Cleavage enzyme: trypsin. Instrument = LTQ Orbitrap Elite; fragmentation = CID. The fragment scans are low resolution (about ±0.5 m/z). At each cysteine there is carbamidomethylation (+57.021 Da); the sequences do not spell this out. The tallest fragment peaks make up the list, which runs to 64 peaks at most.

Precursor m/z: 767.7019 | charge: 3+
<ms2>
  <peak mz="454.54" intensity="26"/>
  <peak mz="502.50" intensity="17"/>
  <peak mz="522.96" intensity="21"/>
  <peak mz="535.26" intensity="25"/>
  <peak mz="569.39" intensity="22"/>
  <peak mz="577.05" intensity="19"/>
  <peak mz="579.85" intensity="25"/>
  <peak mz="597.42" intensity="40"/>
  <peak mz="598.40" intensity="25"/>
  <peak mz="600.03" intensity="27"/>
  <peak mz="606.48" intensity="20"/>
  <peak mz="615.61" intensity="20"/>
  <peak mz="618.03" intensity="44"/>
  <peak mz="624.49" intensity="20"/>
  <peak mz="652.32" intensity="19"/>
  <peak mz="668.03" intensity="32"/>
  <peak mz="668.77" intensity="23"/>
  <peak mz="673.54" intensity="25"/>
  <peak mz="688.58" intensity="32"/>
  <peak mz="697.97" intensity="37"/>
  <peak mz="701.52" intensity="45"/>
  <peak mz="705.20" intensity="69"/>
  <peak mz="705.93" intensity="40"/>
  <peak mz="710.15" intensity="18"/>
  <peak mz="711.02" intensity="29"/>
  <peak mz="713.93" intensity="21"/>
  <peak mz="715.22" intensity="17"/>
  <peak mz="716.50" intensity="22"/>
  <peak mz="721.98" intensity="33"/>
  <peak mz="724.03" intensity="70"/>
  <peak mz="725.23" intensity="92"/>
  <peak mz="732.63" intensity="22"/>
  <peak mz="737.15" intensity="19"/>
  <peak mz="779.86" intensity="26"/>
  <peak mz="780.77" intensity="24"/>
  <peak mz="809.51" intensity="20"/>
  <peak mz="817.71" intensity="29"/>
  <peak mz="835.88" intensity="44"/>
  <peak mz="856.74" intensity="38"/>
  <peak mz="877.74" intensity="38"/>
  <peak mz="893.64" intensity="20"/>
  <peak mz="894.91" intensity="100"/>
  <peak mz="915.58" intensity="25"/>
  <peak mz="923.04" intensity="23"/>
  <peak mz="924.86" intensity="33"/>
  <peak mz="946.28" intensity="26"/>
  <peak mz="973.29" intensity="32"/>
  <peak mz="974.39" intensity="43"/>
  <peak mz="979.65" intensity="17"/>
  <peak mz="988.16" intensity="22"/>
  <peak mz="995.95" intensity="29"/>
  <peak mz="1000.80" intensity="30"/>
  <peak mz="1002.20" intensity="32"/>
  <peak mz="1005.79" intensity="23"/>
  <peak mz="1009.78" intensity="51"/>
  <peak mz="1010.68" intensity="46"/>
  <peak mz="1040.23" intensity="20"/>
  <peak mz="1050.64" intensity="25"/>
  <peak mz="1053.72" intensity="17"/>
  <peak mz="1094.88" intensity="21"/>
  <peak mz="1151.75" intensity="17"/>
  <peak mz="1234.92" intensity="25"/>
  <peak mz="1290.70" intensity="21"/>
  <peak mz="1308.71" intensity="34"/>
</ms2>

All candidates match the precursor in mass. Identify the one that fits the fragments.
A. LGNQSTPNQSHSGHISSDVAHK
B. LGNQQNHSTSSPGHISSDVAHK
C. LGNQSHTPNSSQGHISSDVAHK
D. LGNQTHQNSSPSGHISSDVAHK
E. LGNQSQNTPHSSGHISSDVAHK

Answer D: LGNQTHQNSSPSGHISSDVAHK. The counts of b and y ions that match are 11 for A, 12 for B, 11 for C, 15 for D and 11 for E.

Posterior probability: 0.99
Marked peaks: 856.74 [y8]; 1050.64 [y10]; 618.03 [y12²⁺]; 705.20 [y14²⁺]; 894.91 [y17²⁺]; 1094.88 [y21²⁺]; 1308.71 [b13]; 779.86 [b15²⁺]; 924.86 [b18²⁺]; 974.39 [b19²⁺]; 1009.78 [b20²⁺]; 915.58 [b18-H2O²⁺]; 569.39 [y5 or y11²⁺]